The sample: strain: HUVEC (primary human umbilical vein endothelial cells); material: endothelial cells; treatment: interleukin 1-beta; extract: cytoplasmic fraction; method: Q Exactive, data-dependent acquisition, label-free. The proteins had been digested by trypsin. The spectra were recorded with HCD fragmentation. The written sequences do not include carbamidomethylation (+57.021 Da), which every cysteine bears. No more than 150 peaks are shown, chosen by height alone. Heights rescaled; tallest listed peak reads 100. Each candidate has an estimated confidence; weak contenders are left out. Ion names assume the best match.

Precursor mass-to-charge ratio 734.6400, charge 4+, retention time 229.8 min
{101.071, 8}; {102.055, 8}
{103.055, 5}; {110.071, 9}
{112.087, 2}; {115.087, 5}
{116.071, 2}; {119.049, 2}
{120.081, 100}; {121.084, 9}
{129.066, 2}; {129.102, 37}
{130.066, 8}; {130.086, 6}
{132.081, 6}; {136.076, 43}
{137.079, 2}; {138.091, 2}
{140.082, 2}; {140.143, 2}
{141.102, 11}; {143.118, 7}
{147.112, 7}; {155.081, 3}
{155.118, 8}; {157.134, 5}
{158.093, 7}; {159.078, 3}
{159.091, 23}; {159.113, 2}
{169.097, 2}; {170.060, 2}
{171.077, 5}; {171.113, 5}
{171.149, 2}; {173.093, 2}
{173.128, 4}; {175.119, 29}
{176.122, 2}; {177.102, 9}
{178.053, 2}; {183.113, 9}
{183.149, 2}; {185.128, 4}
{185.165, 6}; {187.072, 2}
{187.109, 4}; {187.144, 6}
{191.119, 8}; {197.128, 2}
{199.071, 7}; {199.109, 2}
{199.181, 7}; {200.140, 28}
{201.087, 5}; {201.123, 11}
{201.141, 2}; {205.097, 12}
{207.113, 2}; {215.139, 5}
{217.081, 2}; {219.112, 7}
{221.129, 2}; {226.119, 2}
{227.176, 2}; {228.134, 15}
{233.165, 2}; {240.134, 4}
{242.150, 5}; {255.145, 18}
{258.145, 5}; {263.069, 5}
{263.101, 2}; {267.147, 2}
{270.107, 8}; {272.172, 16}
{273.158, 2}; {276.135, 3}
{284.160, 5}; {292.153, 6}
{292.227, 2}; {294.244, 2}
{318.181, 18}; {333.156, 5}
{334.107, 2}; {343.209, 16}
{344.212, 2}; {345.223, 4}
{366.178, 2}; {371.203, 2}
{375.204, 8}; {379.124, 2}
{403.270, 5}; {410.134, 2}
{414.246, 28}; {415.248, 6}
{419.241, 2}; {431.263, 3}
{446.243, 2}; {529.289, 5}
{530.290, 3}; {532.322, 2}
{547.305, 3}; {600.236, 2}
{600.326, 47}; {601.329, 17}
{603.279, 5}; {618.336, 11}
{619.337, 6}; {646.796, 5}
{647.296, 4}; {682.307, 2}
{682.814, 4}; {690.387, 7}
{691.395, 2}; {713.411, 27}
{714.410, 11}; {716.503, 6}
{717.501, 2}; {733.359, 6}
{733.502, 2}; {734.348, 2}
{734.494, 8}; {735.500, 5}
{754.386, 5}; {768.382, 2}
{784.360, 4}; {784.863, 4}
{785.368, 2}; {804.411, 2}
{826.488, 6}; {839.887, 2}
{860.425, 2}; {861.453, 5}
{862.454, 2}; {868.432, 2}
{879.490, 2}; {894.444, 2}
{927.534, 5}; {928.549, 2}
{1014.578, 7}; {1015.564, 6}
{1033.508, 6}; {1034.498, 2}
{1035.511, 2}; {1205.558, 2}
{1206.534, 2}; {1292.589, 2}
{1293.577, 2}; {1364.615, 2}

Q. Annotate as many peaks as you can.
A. 101.07 (imm(Q)); 102.06 (imm(E)); 112.09 (imm(R-NH3)); 120.08 (imm(F)); 121.08 (imm(F) iso1); 141.10 (internal AP-CO); 143.12 (internal GL-CO); 157.13 (internal LA-CO); 158.09 (y1-NH3); 159.09 (imm(W)); 159.11 (internal SV-CO); 169.10 (internal AP); 171.11 (internal GL); 173.09 (internal AE-CO); 175.12 (y1); 176.12 (y1 iso1); 177.10 (a2); 185.13 (internal LA); 187.11 (internal SV); 187.14 (internal TL-CO); 197.13 (internal TL-H2O); 199.07 (internal ES-H2O); 199.18 (internal LI-CO); 201.09 (internal AE); 205.10 (b2); 215.14 (internal TL); 217.08 (internal ES); 227.18 (internal LI); 240.13 (internal AAP); 242.15 (internal IQ); 255.15 (y2-NH3); 258.15 (internal KE); 272.17 (y2); 276.14 (internal M[+15.9949]K); 292.15 (y5-NH3++); 318.18 (b3); 343.21 (y3); 344.21 (y3 iso1); 403.27 (a4); 414.25 (y4); 415.25 (y4 iso1); 431.26 (b4); 600.33 (y5); 601.33 (y5 iso1); 713.41 (y6); 714.41 (y6 iso1); 826.49 (y7); 868.43 (b16++); 927.53 (y8); 1014.58 (y9); 1033.51 (b9-NH3)

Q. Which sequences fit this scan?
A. FGLIQSM[+15.9949]KELDSGLAESVSTLIWAAPR (99%)

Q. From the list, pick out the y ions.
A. y1, y2, y3, y4, y5, y6, y7, y8 and y9.

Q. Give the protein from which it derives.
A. IST1 homolog (IST1, P53990), residues 83 to 109.

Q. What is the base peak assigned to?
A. The signal at m/z 120.081 corresponds to imm(F), namely the immonium ion of phenylalanine.

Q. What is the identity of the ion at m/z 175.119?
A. The peak at m/z 175.119 is assigned to y1, which represents the last residue (R), charge 1+.